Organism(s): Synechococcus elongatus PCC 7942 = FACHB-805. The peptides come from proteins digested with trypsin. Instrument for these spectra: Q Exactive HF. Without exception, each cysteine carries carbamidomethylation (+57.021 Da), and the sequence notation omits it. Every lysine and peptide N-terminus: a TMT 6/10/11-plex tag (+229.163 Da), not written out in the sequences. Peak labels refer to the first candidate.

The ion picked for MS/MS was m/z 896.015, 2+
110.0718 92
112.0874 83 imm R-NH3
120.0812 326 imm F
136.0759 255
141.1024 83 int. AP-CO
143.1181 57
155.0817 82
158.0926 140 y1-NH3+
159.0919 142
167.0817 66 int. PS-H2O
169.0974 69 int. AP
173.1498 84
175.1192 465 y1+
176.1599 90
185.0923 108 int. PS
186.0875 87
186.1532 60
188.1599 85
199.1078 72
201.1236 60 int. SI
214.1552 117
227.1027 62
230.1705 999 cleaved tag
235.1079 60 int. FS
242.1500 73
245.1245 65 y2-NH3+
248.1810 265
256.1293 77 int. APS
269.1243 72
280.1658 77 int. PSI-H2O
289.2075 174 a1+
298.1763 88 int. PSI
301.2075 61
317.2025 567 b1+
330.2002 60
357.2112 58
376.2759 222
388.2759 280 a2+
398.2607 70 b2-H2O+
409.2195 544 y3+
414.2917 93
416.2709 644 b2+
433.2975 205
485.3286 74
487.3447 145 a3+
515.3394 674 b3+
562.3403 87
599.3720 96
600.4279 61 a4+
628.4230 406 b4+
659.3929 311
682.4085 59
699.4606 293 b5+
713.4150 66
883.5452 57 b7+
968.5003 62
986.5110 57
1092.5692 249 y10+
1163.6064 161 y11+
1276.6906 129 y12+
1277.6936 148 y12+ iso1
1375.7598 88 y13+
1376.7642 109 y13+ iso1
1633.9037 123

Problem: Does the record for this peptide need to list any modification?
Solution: No, there is none to report.

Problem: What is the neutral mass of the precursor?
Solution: 1790.015 Da, found by subtracting 1.00728 from the m/z and multiplying the difference by 2.

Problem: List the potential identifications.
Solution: SVVIAPSILSADFSR
Assignment confidence: near certain

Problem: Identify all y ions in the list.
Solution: y1, y3, y10, y11, y12 and y13.